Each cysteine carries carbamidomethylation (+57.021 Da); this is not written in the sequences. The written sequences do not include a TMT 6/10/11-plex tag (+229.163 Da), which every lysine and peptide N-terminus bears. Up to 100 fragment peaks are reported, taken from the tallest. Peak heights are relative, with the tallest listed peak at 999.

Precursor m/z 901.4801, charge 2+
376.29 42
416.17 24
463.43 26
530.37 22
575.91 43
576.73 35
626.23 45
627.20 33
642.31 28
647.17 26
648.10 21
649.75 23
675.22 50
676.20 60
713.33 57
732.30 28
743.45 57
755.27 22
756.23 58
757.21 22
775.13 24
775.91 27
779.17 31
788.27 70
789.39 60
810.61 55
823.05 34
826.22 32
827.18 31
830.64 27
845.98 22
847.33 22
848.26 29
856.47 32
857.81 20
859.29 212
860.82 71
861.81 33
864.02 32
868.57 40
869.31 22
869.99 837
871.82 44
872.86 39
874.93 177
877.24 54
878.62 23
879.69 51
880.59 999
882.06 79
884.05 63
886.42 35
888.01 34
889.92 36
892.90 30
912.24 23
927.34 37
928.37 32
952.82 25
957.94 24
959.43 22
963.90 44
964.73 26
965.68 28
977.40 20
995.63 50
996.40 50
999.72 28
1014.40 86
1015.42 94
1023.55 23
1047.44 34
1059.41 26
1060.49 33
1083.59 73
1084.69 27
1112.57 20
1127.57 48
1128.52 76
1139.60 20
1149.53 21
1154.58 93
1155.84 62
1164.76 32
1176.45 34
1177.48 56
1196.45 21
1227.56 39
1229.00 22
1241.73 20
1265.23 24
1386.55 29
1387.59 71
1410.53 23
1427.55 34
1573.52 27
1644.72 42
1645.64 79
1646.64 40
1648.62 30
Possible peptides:
  WCVISTAEYSK - 90%
Elemental formula: C76[13C]8H130N16[15N]2O23S
Calculated mass: 1800.9486 Da
Mass error: -1.6 ppm
Bond coverage: 7 of 10
Measured neutral mass: 1800.946 Da
Assigned peaks: 376.29 y(1)+ | 416.17 b(1)+ | 463.43 y(2)+ | 626.23 y(3)+ | 675.22 b(3)+ | 755.27 y(4)+ | 1014.40 y(7)+ | 1047.44 b(7)+ | 1127.57 y(8)+ | 1176.45 b(8)+

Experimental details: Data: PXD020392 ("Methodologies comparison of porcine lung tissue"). Sample organism: Sus scrofa domesticus. The sample: material: lung tissue; tmt mix: control and hydrogen sulfide inhalation lung samples; fraction: fraction 4. Protease: trypsin. Recorded with CID fragmentation (instrument: Orbitrap Fusion Lumos). Fragment masses are of low resolution, good to about 0.5 m/z.